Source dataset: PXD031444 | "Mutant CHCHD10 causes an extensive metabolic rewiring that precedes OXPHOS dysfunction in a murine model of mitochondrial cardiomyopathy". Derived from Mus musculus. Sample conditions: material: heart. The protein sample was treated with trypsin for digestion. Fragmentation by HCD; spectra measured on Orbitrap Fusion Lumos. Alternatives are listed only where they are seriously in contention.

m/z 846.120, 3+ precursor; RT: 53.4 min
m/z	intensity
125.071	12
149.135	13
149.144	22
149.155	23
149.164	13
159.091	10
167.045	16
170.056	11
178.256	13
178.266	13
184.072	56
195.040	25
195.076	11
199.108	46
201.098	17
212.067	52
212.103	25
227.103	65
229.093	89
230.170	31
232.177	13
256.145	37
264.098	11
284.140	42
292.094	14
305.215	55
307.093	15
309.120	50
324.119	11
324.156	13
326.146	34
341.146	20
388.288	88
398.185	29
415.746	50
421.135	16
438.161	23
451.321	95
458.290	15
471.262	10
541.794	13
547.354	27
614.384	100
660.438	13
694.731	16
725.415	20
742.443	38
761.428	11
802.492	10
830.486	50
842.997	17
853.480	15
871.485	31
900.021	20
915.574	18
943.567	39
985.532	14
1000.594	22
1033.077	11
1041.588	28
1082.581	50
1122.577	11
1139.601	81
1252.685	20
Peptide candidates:
1. NNPEPWNK[+304.2071]LGPNEQYK[+304.2071]: 99%
Modified residues: a TMTpro tag on K8 and a TMTpro tag on K16
Chemical formula: C102[13C]14H176N26[15N]4O33
Bond coverage: 13 of 15
Protein: Cytochrome c oxidase subunit NDUFA4 (Ndufa4, Q62425)
Species: Mus musculus
Peak annotations:
ion	m/z
y2+	614.38
y1+	451.32
b2+	229.09
y7+	1139.60
internal PE	227.10
tag ion	305.22
b2-NH3+	212.07
b3-NH3+	309.12
y6+	1082.58
internal PWNK[+304.2071]	830.49
internal PE-CO	199.11
internal PW	284.14
internal PWNK[+304.2071]L	943.57
y3+	742.44
internal PW-CO	256.15
b3+	326.15
y4+	871.49
internal PWN	398.19
y12++	1041.59
internal NK[+304.2071]	547.35
internal NP	212.10
b4-NH3+	438.16
internal PWNK[+304.2071]LG	1000.59
y10++	900.02
internal NPE	341.15
y8+	1252.69
y3-NH3+	725.42
y9++	843.00
a2+	201.10
y4-H2O+	853.48
y5+	985.53
y6++	541.79
internal NK[+304.2071]L	660.44
internal PEP	324.16
y12-NH3++	1033.08
y7-NH3+	1122.58
imm(W)	159.09